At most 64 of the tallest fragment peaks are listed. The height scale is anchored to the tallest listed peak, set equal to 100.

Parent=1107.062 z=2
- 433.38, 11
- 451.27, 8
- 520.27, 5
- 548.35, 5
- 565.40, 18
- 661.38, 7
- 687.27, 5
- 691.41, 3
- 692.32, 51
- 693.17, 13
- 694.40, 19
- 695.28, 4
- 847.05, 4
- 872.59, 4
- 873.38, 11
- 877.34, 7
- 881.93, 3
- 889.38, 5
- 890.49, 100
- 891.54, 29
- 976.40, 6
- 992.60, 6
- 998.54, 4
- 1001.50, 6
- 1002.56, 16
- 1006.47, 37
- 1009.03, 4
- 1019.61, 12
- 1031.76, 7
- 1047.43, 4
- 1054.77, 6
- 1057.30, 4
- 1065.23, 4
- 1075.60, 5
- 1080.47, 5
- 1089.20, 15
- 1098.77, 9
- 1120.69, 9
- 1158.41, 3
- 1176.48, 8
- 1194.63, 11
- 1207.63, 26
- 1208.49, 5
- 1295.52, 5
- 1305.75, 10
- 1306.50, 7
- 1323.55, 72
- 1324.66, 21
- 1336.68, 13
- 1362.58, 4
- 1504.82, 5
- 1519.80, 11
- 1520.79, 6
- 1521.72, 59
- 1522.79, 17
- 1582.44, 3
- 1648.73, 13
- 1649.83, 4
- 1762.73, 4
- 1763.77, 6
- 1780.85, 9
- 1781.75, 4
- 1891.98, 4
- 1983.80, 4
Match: [TMTpro]-QSGDGQESTEPVENK[TMTpro]
Confidence: 99%
Other possibilities: none in contention
Mods: a TMTpro tag on the N-terminus and a TMTpro tag on K15 | Chemical formula: C79[13C]14H151N21[15N]4O36 | Explained intensity: 82% | Backbone bonds with an ion: 11 of 14 | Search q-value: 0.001 | Protein: Protein CASC3 (CASC3, O15234)
Ion assignments: 451.27 -> y1; 565.40 -> y2; 694.40 -> y3; 890.49 -> y5; 1019.61 -> y6; 1120.69 -> y7; 1207.63 -> y8; 1336.68 -> y9; 1521.72 -> y11; 1780.85 -> y14; 520.27 -> b2; 692.32 -> b4; 877.34 -> b6; 1006.47 -> b7; 1194.63 -> b9; 1323.55 -> b10; 1519.80 -> b12; 1648.73 -> b13; 1762.73 -> b14; 548.35 -> y2-NH3; 872.59 -> y5-H2O; 1001.50 -> y6-H2O; 1002.56 -> y6-NH3; 1504.82 -> y11-NH3; 1763.77 -> y14-NH3; 1075.60 -> b8-H2O; 1176.48 -> b9-H2O; 1295.52 -> a10; 433.38 -> b1 or y1-H2O; 693.17 -> b4 isotope; 695.28 -> y3 isotope; 891.54 -> y5 isotope; 1208.49 -> y8 isotope; 1324.66 -> b10 isotope; 1520.79 -> b12 isotope; 1522.79 -> y11 isotope; 1649.83 -> b13 isotope; 1781.75 -> y14 isotope

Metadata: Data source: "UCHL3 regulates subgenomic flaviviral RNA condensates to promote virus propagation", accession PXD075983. Sampled organism(s): Homo sapiens. Digestion was done with trypsin. Measured on Q Exactive HF (CID). Low-resolution MS/MS; allow 0.5 m/z on fragment masses.